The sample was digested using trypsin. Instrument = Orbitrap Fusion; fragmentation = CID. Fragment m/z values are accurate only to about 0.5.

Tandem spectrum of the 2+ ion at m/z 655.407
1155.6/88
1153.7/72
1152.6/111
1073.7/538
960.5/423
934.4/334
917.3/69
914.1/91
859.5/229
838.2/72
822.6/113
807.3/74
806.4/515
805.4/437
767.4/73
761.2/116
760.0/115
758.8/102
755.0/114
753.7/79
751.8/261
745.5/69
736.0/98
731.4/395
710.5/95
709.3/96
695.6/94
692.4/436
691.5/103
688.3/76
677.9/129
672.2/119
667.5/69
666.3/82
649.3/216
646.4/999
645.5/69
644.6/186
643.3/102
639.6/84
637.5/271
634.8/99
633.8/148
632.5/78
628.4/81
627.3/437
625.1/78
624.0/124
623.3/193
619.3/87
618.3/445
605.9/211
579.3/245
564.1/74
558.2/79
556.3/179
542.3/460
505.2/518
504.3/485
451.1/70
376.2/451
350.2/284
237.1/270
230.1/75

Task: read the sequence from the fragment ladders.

Neutral mass 1308.799 Da (precursor m/z 655.407, 2+).

Series: y; read from: C-terminus; start: water plus a proton (19.018):
y1 376.2: +357.2 = K(+229.16)
y2 505.2: +129.0 = E
y3 618.3: +113.1 = L/I
y4 731.4: +113.1 = L/I
y5 859.5: +128.1 = Q
y6 960.5: +101.0 = T
y7 1073.7: +113.2 = L/I
From the final y ion to the full peptide (MH+): 236.1 = a gap (could be H + V, in either order)

b ions, from the N-terminus, starting at a proton (1.007):
b2 237.1: +236.1 = a gap (could be H + V, in either order)
b3 350.2: +113.1 = L/I
b4 451.1: +100.9 = T
b5 579.3: +128.2 = Q
b6 692.4: +113.1 = L/I
b7 805.4: +113.0 = L/I
b8 934.4: +129.0 = E
MH+ - H2O - last b ion: 357.4 = K(+229.16)

Result: [236.1 Da]LTQLLEK[TMT6plex], incomplete where a mass is shown. Each L may be isoleucine.

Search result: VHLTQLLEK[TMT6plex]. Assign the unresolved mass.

VH weighs 236.127, for the gap of 236.1.
The whole peptide comes to 1308.797 Da, against 1308.799 measured.

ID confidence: confident
Interpreted peaks: 646.4 (prec-H2O 2+), 1073.7 (y7), 505.2 (y2), 376.2 (y1), 618.3 (y3), 805.4 (b7), 692.4 (b6), 960.5 (y6), 731.4 (y4), 934.4 (b8), 350.2 (b3), 237.1 (b2), 579.3 (b5), 859.5 (y5), 605.9 (y8 2+), 619.3 (y3 isotope), 451.1 (b4), 917.3 (b8-NH3)